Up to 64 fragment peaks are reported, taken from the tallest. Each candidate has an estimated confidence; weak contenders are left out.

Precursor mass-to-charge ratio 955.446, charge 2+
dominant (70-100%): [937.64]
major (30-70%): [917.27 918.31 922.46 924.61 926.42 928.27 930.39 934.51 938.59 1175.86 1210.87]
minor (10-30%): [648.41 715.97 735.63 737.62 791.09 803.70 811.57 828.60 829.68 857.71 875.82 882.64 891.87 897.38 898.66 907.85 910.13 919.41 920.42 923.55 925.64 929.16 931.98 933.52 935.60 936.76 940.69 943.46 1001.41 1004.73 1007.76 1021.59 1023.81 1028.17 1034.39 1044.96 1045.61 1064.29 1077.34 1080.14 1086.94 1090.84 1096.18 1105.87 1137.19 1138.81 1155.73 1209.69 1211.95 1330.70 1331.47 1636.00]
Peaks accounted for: [(648.41, "y6"), (735.63, "y7"), (791.09, "y14^2"), (811.57, "b7-NH3"), (828.60, "b7"), (1175.86, "b10"), (1210.87, "y11"), (1211.95, "y11 M+1")]
Best candidate: EAELEQQM[Oxidation]AESTTAVTR (prob. 90%)
Modifications: oxidation on M8
Formula: C76H128N22O33S
Calculated mass: 1908.8735 Da
Intensity explained: 12%
Observed mass: 1908.877 Da

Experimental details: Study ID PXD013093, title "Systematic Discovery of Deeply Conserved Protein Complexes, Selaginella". The sample comes from Selaginella moellendorffii. The peptides come from proteins digested with trypsin. Note that the instrument was Orbitrap Fusion Lumos. Fragments were measured at unit resolution, so match them within 0.5 m/z.